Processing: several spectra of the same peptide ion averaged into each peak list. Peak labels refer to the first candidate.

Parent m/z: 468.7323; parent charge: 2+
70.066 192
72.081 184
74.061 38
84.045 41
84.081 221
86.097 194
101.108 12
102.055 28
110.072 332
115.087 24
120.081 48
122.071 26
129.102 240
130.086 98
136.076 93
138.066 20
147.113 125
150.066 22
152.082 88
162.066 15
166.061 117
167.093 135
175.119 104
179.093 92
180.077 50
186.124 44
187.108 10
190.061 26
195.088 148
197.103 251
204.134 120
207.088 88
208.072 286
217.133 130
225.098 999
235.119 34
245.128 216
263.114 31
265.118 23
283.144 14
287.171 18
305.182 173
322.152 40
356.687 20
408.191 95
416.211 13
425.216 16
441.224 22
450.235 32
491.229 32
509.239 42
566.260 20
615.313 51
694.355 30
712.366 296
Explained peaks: y1+ at 147.113; y2+ at 204.134; y3+ at 305.182; y5+ at 615.313; y6+ at 712.366; y6++ at 356.687; y7++ at 425.216; b2+ at 225.098; b3+ at 322.152; y1-H2O+ at 129.102; y1-NH3+ at 130.086; y2-H2O+ at 186.124; y2-NH3+ at 187.108; y3-H2O+ at 287.171; y4-H2O+ at 450.235; y6-H2O+ at 694.355; y7-H2O++ at 416.211; b2-H2O+ at 207.088; a2+ at 197.103; internal PF-CO at 217.133; internal HP at 235.119; internal PF at 245.128; internal YT at 265.118; internal PFY at 408.191; internal PFYT at 509.239; internal PFYTG at 566.260; imm P at 70.066; imm T at 74.061; imm K-NH3 at 84.081; imm K at 101.108; imm H at 110.072; imm F at 120.081; imm Y at 136.076
Leading candidate: SHPFYTGK
Confidence in the match: very strong
Calculated monoisotopic mass: 935.4501 Da; Explained intensity: 71%; Bonds covered: 6 of 7; Source protein: Large ribosomal subunit protein bL31B (ykgM, P0A7N1); Residues whose order the peaks leave open: F4-Y5

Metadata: The sample comes from Escherichia coli. Ions fragmented via HCD.